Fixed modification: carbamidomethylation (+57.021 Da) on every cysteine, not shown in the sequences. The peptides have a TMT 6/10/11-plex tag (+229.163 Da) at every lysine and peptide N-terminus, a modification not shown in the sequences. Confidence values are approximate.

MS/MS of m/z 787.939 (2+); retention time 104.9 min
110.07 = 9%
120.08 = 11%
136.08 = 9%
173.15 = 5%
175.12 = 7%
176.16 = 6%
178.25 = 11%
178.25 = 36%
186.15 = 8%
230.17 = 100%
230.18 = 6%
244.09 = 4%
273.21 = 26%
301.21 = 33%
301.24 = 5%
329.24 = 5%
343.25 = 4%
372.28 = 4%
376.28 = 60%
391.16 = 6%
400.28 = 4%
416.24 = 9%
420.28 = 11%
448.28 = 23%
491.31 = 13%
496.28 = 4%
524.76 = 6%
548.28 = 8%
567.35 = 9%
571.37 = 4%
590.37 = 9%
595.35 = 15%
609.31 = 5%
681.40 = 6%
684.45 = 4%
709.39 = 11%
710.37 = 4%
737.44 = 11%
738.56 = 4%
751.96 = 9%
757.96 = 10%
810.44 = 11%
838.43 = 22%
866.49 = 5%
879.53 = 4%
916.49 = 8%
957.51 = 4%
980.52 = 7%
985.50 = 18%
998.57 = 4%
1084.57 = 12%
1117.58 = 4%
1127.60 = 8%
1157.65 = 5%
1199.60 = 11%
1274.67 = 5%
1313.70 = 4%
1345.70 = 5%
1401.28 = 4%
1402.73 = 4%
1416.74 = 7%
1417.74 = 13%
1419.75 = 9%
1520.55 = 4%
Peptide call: AFFNEFVDK [firm]
Modifications: only the fixed ones | Chemical formula: C70[13C]8H113N13[15N]2O19 | Calculated mass: 1573.8546 Da | Source protein: Asparagine--tRNA ligase (asnS, Q24MK1) | Protein positions: 283-291 | Taxon: Desulfitobacterium hafniense | Residues whose order the peaks leave open: none
Explained peaks: 120.08 [imm(F)]; 230.17 [intact tag]; 244.09 [internal NE]; 273.21 [a1]; 301.21 [b1]; 376.28 [y1]; 391.16 [internal FNE]; 420.28 [a2]; 448.28 [b2]; 491.31 [y2]; 567.35 [a3]; 590.37 [y3]; 595.35 [b3]; 681.40 [a4]; 709.39 [b4]; 737.44 [y4]; 810.44 [a5]; 838.43 [b5]; 866.49 [y5]; 957.51 [a6]; 980.52 [y6]; 985.50 [b6]; 1084.57 [b7]; 1127.60 [y7]; 1199.60 [b8]; 1274.67 [y8]

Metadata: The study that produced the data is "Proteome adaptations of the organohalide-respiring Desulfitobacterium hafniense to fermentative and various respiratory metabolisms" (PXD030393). The biological source of the sample is Desulfitobacterium hafniense DCB-2. Sample conditions: strain: DCB-2; material: cells; extract: OFF-Gel peptide fraction; fraction: 02. Proteolysis: trypsin. Recorded with HCD fragmentation (instrument: Orbitrap Fusion Lumos).